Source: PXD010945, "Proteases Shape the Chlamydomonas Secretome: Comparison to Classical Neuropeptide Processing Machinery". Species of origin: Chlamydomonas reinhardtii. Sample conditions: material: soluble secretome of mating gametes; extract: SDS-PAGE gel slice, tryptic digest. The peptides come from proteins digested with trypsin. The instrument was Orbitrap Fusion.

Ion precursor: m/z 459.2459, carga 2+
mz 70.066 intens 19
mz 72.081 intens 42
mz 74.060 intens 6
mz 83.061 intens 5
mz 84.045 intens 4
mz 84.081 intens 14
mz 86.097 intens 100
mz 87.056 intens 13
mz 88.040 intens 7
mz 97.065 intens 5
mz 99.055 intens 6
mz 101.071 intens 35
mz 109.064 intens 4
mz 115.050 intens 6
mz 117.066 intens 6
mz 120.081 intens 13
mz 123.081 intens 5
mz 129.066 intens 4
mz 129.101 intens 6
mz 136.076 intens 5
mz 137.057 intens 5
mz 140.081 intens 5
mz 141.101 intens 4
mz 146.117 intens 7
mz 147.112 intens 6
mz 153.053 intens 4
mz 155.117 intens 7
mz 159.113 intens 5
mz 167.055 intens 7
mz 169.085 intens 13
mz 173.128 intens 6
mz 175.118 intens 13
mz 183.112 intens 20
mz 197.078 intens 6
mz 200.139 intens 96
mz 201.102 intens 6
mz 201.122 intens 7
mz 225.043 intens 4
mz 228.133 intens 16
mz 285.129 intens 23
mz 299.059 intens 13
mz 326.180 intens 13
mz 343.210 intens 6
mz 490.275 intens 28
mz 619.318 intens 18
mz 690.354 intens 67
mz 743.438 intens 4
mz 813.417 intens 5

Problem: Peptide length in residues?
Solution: 8 residues long.

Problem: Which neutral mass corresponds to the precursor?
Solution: In daltons, 916.477, from (m/z − 1.00728) × 2.

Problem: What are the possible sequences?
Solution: NIAEFPAR [99%]

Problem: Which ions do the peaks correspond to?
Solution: y1 = 175.12; y3 = 343.21; y4 = 490.28; y5 = 619.32; y6 = 690.35; b2 = 228.13; y3-NH3 = 326.18; a1 = 87.06; a2 = 200.14; imm. P = 70.07; imm. E-H2O = 84.05; imm. L/I = 86.10; imm. F = 120.08